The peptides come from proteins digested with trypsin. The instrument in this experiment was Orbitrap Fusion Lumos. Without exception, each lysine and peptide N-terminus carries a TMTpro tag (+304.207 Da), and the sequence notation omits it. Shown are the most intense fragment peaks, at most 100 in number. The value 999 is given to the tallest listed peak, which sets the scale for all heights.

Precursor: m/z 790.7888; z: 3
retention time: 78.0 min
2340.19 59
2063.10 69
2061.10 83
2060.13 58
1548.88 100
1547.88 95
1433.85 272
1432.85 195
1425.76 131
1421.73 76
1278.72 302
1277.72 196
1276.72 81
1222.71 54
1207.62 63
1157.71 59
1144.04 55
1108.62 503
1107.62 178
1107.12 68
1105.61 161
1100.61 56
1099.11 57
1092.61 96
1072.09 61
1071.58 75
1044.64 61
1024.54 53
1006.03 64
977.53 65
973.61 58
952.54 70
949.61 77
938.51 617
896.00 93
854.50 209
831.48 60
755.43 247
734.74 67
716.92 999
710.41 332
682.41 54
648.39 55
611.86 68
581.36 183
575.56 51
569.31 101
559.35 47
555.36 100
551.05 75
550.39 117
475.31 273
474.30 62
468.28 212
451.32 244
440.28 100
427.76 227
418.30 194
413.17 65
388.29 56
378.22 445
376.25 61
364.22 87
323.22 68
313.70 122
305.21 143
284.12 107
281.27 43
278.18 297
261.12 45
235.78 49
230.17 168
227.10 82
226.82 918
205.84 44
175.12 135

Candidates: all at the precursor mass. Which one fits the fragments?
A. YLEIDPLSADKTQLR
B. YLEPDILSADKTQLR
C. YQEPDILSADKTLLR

The peptide is YLEIDPLSADKTQLR (A). The number of matched b and y ions is 13 for A, 9 for B and 2 for C.

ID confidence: 99%
Labelled peaks: 175.12: y1; 949.61: y5; 475.31: y5++; 1222.71: y8; 611.86: y8++; 1432.85: y10; 716.92: y10++; 1547.88: y11; 468.28: b1; 581.36: b2; 710.41: b3; 938.51: b5; 1421.73: b10; 440.28: a1; 682.41: a3; 305.21: cleaved tag; 1433.85: y10 13C; 1548.88: y11 13C